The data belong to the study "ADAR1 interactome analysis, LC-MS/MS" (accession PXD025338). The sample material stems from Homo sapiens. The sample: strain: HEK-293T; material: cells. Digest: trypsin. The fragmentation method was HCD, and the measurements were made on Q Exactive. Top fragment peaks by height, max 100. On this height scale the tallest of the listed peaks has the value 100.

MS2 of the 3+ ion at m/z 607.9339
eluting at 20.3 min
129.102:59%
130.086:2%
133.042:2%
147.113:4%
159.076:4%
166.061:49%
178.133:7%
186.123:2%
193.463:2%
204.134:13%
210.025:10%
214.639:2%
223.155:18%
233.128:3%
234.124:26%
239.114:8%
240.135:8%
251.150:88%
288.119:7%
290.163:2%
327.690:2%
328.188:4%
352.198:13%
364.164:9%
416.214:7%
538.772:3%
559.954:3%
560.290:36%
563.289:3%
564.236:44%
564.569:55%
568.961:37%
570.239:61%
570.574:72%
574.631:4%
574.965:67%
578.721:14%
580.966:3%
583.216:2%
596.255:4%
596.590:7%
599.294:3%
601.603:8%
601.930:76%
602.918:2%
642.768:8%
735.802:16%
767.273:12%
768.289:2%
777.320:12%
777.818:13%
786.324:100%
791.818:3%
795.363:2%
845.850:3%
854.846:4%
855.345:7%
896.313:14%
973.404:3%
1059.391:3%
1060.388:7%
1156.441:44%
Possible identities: unidentified